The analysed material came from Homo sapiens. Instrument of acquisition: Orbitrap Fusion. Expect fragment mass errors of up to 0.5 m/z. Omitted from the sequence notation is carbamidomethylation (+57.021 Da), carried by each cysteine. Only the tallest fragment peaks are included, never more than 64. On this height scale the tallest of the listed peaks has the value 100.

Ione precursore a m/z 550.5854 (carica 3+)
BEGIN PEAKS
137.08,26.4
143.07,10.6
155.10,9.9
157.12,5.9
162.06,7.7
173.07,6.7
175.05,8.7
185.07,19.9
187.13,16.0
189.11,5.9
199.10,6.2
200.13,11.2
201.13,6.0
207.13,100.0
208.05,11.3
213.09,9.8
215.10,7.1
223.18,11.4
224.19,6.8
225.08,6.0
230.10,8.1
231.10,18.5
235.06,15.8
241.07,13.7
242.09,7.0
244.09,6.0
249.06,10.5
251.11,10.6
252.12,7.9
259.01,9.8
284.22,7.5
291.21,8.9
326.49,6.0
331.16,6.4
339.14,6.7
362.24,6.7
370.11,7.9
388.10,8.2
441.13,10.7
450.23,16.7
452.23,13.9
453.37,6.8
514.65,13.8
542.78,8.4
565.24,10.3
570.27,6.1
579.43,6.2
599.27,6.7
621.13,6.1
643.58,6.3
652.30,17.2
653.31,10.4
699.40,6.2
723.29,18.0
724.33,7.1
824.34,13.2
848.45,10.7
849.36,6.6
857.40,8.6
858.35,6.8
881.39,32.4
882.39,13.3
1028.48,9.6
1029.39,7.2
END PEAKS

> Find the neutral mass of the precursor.
Using (m/z − 1.00728) × 3, the mass is 1648.734 Da.

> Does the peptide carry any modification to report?
Yes, the peptide bears a heavy SILAC label on K12 and a heavy SILAC label on R14.

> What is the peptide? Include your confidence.
* SFEEEFGTASDK(+8)ER(+10) [0.99]

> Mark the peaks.
185.07 = y1; 207.13 = a2; 235.06 = b2; 362.24 = y6²⁺; 441.13 = y8²⁺; 450.23 = y3; 514.65 = y9²⁺; 565.24 = y4; 570.27 = y10-H2O²⁺; 579.43 = y10²⁺; 652.30 = y5; 699.40 = y12-H2O²⁺; 723.29 = y6; 824.34 = y7; 881.39 = y8; 882.39 = y8 13C; 1028.48 = y9; 1029.39 = y9 13C

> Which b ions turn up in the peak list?
b2.